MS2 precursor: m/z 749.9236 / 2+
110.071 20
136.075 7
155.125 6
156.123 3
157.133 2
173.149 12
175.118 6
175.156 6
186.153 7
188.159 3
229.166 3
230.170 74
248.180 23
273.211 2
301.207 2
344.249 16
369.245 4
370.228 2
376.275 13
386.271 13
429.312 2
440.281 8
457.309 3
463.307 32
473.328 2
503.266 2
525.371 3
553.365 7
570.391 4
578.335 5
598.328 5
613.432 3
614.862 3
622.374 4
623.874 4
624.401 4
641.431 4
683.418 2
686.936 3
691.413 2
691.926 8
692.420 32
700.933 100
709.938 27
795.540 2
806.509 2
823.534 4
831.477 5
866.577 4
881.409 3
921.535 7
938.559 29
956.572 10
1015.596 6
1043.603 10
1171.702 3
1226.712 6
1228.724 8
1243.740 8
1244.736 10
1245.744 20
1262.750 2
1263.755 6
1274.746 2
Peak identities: 230.17 -> tag ion, 376.28 -> y1, 386.27 -> b1, 429.31 -> a2, 440.28 -> b2-17, 457.31 -> b2, 463.31 -> y2, 553.37 -> b3-17, 570.39 -> b3, 578.34 -> y3, 613.43 -> a4, 624.40 -> b4-17, 641.43 -> b4, 691.41 -> y4, 700.93 -> parent-98(2+), 823.53 -> b6-98, 831.48 -> y6-98, 938.56 -> b7-98, 1015.60 -> y8-98
Leading candidate: [TMT6plex]-RALAS[Phospho]IDSK[TMT6plex]
Match confidence: 0.99
PTMs: a TMT 6/10/11-plex tag on the N-terminus, phosphorylation on S5 and a TMT 6/10/11-plex tag on K9
Monoisotopic mass: 1497.8322 Da
Share of listed intensity explained: 50%
Backbone bonds with an ion: 8 of 8
Protein's organism: Homo sapiens
Order not fixed by the main ion series: none

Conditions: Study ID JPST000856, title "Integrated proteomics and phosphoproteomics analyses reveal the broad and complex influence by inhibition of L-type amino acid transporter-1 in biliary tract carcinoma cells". The analysed material came from Homo sapiens. Recorded for this sample: strain: HuCCT1; material: biliary tract cancer cells; extract: IMAC phosphopeptide enrichment. The protein sample was treated with trypsin for digestion. MS instrument: Q Exactive.